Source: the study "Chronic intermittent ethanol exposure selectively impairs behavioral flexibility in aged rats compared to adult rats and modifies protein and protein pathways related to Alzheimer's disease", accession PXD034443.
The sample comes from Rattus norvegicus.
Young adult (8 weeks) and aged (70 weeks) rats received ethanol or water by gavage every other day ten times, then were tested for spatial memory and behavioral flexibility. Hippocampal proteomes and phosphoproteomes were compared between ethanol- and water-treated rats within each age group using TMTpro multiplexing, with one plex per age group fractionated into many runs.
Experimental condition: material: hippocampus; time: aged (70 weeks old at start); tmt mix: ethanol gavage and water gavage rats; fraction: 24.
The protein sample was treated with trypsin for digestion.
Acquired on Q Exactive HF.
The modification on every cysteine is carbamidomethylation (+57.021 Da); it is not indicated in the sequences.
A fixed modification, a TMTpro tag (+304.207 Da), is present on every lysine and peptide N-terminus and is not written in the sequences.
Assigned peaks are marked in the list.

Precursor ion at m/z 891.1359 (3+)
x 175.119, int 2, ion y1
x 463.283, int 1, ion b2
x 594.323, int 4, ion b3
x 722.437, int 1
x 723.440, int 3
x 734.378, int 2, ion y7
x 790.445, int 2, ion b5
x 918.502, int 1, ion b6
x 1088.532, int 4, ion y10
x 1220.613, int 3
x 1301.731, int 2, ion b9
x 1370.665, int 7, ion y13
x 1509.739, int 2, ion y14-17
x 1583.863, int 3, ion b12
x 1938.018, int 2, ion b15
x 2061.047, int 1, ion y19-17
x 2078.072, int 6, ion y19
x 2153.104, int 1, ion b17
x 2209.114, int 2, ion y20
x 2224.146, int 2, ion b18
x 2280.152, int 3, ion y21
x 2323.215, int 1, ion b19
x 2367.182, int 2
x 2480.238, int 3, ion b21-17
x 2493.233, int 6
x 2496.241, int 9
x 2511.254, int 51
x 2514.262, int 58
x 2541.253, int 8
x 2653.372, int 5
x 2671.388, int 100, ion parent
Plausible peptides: {"SAMPVQQVRPGQPQEQSAVSSR": "99%"}
Mods: only the fixed ones; Precursor mass error: +1.0 ppm; Precursor neutral mass: 2670.386 Da; Order not fixed by the main ion series: P4-V5, Q7-R9, P10-Q12, P13-E15, Q16-S17